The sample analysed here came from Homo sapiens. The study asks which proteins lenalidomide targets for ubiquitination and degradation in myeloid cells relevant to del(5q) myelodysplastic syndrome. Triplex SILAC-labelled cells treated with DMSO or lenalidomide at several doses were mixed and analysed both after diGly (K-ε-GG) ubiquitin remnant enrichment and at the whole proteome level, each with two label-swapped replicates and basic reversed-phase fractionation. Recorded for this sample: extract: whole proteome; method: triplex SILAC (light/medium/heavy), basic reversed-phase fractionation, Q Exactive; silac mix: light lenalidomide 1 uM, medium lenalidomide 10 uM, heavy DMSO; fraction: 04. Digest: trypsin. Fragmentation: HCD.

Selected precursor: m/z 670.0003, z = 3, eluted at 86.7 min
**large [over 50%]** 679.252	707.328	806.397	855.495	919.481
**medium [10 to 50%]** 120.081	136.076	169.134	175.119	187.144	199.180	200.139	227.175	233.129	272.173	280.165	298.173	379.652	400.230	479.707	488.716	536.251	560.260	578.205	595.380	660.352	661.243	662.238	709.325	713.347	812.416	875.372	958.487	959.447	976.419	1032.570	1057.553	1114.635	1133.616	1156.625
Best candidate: C[Carbamidomethyl]C[Carbamidomethyl]SAVTPVTILVFC[Carbamidomethyl]GPAR (confidence 99%)
Modified residues: carbamidomethylation on C1, carbamidomethylation on C2 and carbamidomethylation on C14
Precursor mass error: +2.5 ppm
Share of listed intensity explained: 56%
Protein match: 3'-5' RNA helicase YTHDC2 (YTHDC2, Q9H6S0)
Location: 1051-1068
Taxon: Homo sapiens
Observed mass: 2006.979 Da
Ions assigned: 806.40 is y7, 707.33 is y6, 679.25 is b6, 919.48 is y8, 280.17 is int(VTP-H2O), 560.26 is y5, 400.23 is y4, 661.24 is b6-H2O, 120.08 is Imm-F, 199.18 is int(IL-CO), 1133.62 is y10, 227.18 is int(IL), 578.21 is b5, 875.37 is b8, 976.42 is b9, 175.12 is y1, 298.17 is int(VTP), 1032.57 is y9